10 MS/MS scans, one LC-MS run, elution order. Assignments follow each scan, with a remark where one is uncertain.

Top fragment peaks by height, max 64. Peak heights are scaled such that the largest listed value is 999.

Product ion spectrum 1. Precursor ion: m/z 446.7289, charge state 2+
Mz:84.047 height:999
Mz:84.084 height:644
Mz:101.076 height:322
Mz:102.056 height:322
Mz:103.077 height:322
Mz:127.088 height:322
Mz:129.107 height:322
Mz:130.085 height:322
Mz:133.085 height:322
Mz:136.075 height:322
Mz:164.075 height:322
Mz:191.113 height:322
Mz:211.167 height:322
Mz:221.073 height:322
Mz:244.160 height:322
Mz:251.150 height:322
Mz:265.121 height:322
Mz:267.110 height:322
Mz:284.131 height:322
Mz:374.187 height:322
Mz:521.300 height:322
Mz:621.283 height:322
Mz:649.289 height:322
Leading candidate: ENKNYPK (prob. 60%)
Peak assignments: {"84.047": "imm. E-H2O", "84.084": "imm. K-NH3", "102.056": "a1", "130.085": "y1-NH3", "136.075": "imm. Y", "244.160": "y2", "649.289": "b5"}

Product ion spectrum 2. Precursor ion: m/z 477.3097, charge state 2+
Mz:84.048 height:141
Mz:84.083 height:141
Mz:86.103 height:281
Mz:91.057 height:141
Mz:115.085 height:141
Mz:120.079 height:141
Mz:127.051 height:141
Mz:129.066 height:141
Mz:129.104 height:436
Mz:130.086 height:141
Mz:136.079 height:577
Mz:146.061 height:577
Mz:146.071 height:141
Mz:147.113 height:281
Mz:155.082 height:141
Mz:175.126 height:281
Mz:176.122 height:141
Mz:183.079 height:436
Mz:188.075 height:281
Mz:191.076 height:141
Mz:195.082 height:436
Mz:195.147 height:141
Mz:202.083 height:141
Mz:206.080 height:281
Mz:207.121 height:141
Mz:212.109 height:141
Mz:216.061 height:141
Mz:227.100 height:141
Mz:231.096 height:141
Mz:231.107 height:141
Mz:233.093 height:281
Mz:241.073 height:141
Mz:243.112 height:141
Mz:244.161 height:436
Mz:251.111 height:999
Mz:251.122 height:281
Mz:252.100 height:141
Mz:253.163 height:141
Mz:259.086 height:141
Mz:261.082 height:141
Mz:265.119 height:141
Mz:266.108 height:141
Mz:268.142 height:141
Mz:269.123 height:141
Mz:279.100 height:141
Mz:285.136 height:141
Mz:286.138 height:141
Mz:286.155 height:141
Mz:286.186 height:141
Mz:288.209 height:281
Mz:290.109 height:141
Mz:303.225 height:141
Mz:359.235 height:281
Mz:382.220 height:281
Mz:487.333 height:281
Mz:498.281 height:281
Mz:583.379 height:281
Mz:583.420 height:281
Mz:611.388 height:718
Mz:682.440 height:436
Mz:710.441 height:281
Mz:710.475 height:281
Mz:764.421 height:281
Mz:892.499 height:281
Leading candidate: ERLVLVPK (prob. 99%)
Modified residues: none | Explained intensity: 20% | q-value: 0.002
Peak assignments: {"84.083": "imm. K-NH3", "129.104": "y1-H2O", "130.086": "y1-NH3", "147.113": "y1", "244.161": "y2", "268.142": "b2-H2O", "269.123": "b2-NH3", "286.155": "b2", "382.220": "b3-NH3", "611.388": "b5", "710.441": "b6"}

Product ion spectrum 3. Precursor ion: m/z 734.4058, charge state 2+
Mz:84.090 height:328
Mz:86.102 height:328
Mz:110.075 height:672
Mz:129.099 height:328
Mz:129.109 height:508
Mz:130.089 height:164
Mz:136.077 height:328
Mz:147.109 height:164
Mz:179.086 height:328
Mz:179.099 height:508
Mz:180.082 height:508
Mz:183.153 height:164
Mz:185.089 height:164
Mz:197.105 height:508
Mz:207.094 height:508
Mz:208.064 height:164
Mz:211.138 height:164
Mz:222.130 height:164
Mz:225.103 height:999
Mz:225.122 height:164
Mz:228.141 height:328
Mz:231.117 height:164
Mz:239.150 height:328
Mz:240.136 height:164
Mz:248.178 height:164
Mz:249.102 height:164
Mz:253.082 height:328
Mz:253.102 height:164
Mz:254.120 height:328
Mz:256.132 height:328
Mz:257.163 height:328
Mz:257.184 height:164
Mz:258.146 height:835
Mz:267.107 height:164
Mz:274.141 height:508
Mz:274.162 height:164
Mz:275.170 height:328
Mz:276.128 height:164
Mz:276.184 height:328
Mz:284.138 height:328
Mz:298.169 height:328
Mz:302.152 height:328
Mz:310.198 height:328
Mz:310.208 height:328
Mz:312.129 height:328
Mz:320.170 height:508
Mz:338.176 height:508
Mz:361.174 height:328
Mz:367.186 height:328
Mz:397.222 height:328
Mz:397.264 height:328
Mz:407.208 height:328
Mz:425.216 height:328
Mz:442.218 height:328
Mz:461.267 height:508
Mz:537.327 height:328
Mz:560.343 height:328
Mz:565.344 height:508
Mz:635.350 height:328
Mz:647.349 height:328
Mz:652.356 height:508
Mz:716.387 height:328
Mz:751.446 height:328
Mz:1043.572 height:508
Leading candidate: ISHSPLVSSVSVQK (prob. 99%)
Modified residues: none | Explained intensity: 40% | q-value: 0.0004
Peak assignments: {"129.099": "y1-H2O", "130.089": "y1-NH3", "147.109": "y1", "258.146": "y2-NH3", "274.141": "internal VSS", "275.170": "y2", "298.169": "internal SPL", "310.198": "a3", "310.208": "internal PLV", "312.129": "internal SHS", "320.170": "b3-H2O", "338.176": "b3", "361.174": "internal SSVS", "397.222": "a4", "407.208": "b4-H2O", "425.216": "b4", "461.267": "y4", "560.343": "y5", "635.350": "b6", "647.349": "y6", "652.356": "b13-H2O^2", "716.387": "b7-H2O", "1043.572": "y10"}

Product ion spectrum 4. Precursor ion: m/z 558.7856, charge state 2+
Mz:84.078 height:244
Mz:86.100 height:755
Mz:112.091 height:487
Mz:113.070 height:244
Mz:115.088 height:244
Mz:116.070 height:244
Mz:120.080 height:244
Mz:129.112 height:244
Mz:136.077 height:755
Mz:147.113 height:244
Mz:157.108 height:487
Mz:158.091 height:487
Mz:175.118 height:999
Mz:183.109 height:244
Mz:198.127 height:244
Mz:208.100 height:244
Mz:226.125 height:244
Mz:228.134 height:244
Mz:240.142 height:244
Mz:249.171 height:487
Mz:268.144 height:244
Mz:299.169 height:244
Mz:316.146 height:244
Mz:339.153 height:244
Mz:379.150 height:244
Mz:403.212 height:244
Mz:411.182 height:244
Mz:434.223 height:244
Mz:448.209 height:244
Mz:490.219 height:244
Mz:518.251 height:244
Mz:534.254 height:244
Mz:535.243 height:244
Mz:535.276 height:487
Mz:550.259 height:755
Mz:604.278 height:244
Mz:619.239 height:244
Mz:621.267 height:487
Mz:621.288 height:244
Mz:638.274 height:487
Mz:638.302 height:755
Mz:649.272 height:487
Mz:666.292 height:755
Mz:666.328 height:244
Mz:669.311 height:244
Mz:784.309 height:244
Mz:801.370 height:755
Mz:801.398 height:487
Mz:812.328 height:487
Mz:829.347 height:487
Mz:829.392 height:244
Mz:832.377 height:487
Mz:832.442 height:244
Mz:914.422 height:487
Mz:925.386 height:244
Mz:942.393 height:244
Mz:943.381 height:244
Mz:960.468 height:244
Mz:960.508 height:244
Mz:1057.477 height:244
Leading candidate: RQYSMYLR (prob. 99%)
Modified residues: none | Explained intensity: 46% | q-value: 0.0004
Peak assignments: {"129.112": "a1", "136.077": "imm. Y", "157.108": "y1-H2O", "158.091": "y1-NH3", "175.118": "y1", "268.144": "b4^2", "434.223": "y3-NH3", "518.251": "b4-NH3", "535.276": "b4", "550.259": "precursor-NH3^2", "638.302": "a5", "649.272": "b5-NH3", "666.292": "b5", "669.311": "y5", "801.370": "a6", "812.328": "b6-NH3", "829.347": "b6", "832.377": "y6", "925.386": "b7-NH3", "960.468": "y7"}

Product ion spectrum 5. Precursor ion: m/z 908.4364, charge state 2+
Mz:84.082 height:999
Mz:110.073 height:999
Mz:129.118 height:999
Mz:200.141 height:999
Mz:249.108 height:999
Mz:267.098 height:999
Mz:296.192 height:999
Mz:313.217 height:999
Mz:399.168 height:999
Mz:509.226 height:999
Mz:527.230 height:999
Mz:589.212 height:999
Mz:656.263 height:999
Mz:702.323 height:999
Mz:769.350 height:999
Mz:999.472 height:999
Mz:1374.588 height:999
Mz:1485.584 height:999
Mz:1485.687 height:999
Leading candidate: AKLENFNTEIEHENK (prob. 90%)
Modified residues: none | Explained intensity: 53% | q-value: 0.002
Peak assignments: {"84.082": "imm. K-NH3", "110.073": "imm. H", "200.141": "b2", "296.192": "b3-NH3", "313.217": "b3", "509.226": "y4-H2O", "769.350": "b13-H2O^2", "999.472": "y8", "1374.588": "y11", "1485.687": "y12-H2O"}

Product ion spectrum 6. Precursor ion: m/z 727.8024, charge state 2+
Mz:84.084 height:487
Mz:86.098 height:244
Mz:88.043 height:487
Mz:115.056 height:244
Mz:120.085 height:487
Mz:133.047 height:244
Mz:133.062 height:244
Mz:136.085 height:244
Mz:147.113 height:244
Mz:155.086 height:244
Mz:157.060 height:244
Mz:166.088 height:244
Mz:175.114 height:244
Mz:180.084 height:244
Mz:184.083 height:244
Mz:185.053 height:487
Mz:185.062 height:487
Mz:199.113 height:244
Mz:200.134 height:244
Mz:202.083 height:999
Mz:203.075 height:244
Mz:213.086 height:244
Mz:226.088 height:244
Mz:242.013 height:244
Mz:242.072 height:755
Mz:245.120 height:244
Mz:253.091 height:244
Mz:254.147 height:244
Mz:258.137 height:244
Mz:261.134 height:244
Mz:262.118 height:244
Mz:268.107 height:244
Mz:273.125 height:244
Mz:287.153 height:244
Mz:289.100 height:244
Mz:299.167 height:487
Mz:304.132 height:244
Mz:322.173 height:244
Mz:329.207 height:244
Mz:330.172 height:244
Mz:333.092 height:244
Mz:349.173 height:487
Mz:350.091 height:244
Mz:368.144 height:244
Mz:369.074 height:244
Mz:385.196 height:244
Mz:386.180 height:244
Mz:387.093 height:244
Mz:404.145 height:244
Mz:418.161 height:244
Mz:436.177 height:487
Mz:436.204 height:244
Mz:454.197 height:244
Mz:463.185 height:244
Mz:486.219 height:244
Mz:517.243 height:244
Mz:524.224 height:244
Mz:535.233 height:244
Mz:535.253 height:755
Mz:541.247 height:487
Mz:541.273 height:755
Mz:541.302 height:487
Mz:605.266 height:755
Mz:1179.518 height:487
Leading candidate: DC(+57.02)GAMSANLVC(+57.02)EK (prob. 90%)
Modified residues: carbamidomethylation on C2 and carbamidomethylation on C11 | Explained intensity: 15% | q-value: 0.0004
Peak assignments: {"86.098": "imm. L/I", "147.113": "y1", "258.137": "y2-H2O", "333.092": "b3", "418.161": "y3-H2O", "436.177": "y3", "517.243": "y4-H2O", "535.253": "y4", "1179.518": "y11"}

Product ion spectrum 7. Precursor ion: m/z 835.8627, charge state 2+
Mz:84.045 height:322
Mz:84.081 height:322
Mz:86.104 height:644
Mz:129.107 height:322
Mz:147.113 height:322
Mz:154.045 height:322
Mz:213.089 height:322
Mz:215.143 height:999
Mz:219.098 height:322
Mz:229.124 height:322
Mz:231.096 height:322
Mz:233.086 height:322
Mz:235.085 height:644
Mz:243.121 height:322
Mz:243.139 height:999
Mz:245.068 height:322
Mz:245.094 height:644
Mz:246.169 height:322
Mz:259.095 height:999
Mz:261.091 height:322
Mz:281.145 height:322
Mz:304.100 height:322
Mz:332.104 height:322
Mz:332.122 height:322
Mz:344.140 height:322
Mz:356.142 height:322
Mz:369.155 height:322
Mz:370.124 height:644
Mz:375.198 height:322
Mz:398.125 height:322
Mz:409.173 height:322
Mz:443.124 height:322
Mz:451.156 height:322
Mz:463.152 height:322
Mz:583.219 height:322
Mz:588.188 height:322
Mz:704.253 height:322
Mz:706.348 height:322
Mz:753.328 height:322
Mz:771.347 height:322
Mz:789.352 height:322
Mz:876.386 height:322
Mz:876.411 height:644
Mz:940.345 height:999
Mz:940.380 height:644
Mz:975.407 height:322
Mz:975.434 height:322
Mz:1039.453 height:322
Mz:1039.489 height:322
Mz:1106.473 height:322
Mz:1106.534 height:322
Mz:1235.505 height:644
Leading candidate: LEEEMVSM(+15.99)SEDEVK (prob. 90%)
Modified residues: oxidation on M8 | Explained intensity: 23% | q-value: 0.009
Peak assignments: {"84.045": "imm. E-H2O", "84.081": "imm. K-NH3", "147.113": "y1", "215.143": "a2", "243.139": "b2", "706.348": "y6", "789.352": "y7-CH4SO", "876.386": "y8-CH4SO", "940.380": "y8", "1039.453": "y9"}

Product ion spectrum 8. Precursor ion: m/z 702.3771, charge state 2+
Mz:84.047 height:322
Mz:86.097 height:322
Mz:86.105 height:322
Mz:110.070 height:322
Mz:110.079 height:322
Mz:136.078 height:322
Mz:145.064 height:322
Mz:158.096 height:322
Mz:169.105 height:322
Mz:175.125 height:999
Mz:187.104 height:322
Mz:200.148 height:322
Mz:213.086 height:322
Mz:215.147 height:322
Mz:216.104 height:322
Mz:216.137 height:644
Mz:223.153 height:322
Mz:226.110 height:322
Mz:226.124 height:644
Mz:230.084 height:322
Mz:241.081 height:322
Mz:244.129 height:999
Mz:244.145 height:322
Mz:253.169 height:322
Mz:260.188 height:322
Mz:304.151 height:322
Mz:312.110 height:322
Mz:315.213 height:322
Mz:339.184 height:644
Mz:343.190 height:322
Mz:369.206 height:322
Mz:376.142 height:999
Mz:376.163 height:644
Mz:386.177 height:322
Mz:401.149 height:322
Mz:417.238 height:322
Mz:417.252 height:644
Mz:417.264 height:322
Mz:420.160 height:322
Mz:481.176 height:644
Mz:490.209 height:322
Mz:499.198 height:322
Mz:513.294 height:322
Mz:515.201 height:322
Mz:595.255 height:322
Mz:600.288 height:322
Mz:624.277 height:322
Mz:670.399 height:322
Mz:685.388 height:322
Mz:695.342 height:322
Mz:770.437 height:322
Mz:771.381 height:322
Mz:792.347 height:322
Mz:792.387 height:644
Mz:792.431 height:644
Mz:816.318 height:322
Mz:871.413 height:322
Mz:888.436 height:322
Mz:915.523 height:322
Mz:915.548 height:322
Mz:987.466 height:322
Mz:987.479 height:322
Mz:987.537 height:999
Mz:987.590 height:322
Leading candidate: VSGVIRPYDIER (prob. 99%)
Modified residues: none | Explained intensity: 31% | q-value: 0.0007
Peak assignments: {"84.047": "imm. E-H2O", "86.097": "imm. L/I", "136.078": "imm. Y", "158.096": "y1-NH3", "175.125": "y1", "187.104": "b2", "216.137": "a3", "226.124": "b3-H2O", "244.129": "b3", "304.151": "y2", "343.190": "b4", "417.252": "y3", "695.342": "y5", "792.387": "y6", "987.537": "b9"}

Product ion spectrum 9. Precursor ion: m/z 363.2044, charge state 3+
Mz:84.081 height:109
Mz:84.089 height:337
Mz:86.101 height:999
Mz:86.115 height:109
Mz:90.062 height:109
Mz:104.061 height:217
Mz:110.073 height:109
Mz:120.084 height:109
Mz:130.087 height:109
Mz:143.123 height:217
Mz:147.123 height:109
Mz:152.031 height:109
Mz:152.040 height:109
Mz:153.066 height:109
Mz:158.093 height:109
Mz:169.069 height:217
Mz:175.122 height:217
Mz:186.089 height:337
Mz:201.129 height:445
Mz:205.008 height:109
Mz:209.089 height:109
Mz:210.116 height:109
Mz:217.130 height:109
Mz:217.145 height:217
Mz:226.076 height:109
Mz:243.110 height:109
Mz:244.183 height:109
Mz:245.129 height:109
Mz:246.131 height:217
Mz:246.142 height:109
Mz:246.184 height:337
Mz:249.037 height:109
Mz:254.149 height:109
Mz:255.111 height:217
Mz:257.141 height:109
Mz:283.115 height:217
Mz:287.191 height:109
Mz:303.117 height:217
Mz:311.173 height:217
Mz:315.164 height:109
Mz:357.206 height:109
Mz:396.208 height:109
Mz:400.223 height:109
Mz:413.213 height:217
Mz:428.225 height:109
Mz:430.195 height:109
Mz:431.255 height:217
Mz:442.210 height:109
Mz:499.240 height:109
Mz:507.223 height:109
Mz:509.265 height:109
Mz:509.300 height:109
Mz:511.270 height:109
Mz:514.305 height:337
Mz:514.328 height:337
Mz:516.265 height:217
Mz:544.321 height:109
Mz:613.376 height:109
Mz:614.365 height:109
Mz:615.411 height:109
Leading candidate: GIMGNAIGQVK (prob. 60%)
Peak assignments: {"84.081": "imm. K-NH3", "130.087": "y1-NH3", "143.123": "a2", "246.184": "y2", "357.206": "precursor-H2O^3", "431.255": "y4"}

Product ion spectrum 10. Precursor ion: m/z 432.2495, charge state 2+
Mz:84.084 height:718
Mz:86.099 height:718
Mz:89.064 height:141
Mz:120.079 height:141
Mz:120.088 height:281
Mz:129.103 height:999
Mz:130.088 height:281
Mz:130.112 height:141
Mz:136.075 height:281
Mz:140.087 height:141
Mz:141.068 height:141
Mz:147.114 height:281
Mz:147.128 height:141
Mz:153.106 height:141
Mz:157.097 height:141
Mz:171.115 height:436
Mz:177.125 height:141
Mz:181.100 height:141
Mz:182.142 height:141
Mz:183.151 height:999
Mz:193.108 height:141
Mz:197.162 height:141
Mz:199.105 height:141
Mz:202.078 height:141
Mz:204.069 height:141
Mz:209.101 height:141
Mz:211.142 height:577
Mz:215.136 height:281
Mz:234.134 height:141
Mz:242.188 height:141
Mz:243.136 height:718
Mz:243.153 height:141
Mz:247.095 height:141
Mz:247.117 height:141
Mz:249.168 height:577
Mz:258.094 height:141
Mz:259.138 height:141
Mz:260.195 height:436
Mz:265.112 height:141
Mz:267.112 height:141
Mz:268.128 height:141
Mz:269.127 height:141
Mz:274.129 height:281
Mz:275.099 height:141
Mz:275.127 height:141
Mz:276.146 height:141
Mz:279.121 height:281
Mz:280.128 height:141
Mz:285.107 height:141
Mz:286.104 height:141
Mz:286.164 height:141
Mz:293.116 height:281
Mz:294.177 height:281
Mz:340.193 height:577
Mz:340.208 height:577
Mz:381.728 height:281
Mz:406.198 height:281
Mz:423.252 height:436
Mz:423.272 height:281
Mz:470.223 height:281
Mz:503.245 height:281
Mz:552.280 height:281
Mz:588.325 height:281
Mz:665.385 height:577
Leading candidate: TPLEYLK (prob. 99%)
Modified residues: none | Explained intensity: 34% | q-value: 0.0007
Peak assignments: {"86.099": "imm. L/I", "129.103": "y1-H2O", "130.088": "y1-NH3", "136.075": "imm. Y", "147.114": "y1", "171.115": "a2", "181.100": "b2-H2O", "199.105": "b2", "242.188": "y2-H2O", "260.195": "y2", "294.177": "b3-H2O", "381.728": "y6^2", "406.198": "internal LEY", "423.252": "y3", "503.245": "internal PLEY", "665.385": "y5"}

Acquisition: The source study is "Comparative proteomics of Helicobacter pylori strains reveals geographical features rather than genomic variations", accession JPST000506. Conditions of this sample: organism: Helicobacter pylori. The digesting enzyme was trypsin.